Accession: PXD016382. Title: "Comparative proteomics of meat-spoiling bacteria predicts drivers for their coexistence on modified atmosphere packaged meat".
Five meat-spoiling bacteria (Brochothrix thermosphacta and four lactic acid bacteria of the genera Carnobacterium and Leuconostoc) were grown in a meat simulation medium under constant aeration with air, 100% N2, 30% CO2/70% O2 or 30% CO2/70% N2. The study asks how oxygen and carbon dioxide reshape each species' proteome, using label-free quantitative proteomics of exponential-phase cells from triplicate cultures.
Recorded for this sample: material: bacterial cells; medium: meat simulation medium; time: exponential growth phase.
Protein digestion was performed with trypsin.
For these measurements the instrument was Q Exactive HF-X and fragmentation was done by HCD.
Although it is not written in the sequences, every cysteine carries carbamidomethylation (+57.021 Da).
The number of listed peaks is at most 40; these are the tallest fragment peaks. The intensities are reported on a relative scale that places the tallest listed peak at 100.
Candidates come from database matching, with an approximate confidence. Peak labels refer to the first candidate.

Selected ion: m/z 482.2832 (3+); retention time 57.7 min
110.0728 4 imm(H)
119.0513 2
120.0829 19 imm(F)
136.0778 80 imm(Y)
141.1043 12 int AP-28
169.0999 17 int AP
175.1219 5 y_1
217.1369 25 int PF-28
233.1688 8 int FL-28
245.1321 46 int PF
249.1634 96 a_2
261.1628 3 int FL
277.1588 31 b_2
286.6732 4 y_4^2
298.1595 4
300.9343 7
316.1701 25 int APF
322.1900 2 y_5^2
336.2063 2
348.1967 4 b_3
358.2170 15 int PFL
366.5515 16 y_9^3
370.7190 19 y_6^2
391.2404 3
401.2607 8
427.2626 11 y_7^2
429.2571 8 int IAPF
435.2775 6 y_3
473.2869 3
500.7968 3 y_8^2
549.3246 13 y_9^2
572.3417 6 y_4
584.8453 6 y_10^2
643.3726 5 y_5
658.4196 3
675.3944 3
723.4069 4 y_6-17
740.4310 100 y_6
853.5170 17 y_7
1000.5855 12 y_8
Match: YIAPFLPAHFLR (confidence 99%)
Modifications: none | Theoretical neutral mass: 1443.8027 Da | Precursor error: +17.3 ppm | Share of listed intensity explained: 95% | Backbone bonds with an ion: 9 of 11 | Protein: tRNA threonylcarbamoyladenosine biosynthesis protein TsaE (tsaE, A0A1D2K4Q0) | Organism: Brochothrix thermosphacta | Measured neutral mass: 1443.828 Da | Cleavage: one end was not made by the enzyme